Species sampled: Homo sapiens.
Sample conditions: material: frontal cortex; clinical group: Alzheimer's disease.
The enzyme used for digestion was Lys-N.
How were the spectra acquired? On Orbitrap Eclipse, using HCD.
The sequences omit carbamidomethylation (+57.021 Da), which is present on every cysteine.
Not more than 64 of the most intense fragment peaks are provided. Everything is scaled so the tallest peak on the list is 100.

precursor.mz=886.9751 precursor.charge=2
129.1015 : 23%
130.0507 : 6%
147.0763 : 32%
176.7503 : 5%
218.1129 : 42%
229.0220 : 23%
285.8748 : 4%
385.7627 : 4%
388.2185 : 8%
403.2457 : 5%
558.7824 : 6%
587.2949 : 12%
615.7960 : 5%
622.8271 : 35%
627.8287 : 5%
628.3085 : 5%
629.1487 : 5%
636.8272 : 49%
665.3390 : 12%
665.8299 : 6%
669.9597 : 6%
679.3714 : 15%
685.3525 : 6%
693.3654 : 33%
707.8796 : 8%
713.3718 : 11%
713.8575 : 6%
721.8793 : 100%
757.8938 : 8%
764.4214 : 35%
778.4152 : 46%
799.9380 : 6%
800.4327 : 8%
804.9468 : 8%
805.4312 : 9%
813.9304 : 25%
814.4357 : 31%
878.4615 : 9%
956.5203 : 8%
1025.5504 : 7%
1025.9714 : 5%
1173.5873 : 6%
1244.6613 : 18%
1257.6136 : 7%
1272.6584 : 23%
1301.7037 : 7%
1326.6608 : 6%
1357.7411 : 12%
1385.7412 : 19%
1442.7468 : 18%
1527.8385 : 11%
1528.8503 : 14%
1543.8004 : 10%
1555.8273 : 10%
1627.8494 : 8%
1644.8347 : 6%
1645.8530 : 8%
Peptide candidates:
1) KTGNAGSRLACGVIGIAQ: 0.99
Mods: only the fixed ones
Monoisotopic mass: 1771.9363 Da
Precursor mass error: -0.4 ppm
Cleavages seen: 12 of 17
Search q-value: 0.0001
Protein: Superoxide dismutase [Cu-Zn] (SOD1, P00441)
Residues: 137-154
Species: Homo sapiens
Measured neutral mass: 1771.936 Da
Order taken from the database: G3-A5, S7-A10
Ion assignments:
721.88  b15(2+)
636.83  b13(2+)
778.42  b16(2+)
218.11  y2
693.37  b14(2+)
147.08  y1
814.44  b17(2+) isotope
813.93  b17(2+)
1272.66  b13
1385.74  b14
1442.75  b15
1244.66  y12
1528.85  a16 isotope
1357.74  a14
587.29  b12(2+)
713.37  b15-17(2+)
1527.84  a16
1543.80  y16
1555.83  b16
805.43  b17-17(2+)
878.46  precursor-17(2+)
956.52  b10
804.95  b17-18(2+)
1627.85  y17-17
388.22  y4
1301.70  y13
1644.83  y17
130.05  y1-17
558.78  b11(2+)
1173.59  b12
627.83  b13-18(2+)
628.31  b13-17(2+)